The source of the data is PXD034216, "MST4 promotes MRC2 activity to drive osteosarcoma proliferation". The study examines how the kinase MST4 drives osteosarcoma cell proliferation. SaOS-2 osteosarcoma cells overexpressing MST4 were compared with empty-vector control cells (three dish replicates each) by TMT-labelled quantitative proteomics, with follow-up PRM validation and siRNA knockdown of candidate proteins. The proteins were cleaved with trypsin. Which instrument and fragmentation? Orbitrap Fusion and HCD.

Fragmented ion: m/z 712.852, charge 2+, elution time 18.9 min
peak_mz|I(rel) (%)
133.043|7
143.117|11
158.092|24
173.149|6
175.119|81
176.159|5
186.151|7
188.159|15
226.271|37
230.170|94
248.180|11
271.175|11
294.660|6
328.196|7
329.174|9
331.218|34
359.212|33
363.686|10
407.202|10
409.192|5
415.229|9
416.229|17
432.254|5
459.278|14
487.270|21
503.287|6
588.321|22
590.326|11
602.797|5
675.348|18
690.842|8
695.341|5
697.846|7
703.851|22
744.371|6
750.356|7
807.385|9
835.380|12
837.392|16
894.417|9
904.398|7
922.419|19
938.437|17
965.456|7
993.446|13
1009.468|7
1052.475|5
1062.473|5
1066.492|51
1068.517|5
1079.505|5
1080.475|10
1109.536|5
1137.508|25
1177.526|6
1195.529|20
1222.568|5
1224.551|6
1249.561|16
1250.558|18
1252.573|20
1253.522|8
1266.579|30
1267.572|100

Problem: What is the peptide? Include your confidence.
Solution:
1. [TMT6plex]-EGATSC[Carbamidomethyl]SASGIR: 99%

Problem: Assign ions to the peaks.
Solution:
175.119,y1+
432.254,y4+
503.287,y5+
590.326,y6+
750.356,y7+
837.392,y8+
938.437,y9+
1009.468,y10+
1066.492,y11+
359.212,b1+
416.229,b2+
487.270,b3+
588.321,b4+
675.348,b5+
835.380,b6+
922.419,b7+
993.446,b8+
1080.475,b9+
1137.508,b10+
158.092,y1-NH3+
271.175,y2-NH3+
328.196,y3-NH3+
415.229,y4-NH3+
904.398,b7-H2O+
1062.473,b9-H2O+
331.218,a1+
459.278,a3+
807.385,a6+
894.417,a7+
965.456,a8+
703.851,precursor-H2O++
133.043,imm(C(cam))
230.170,tag ion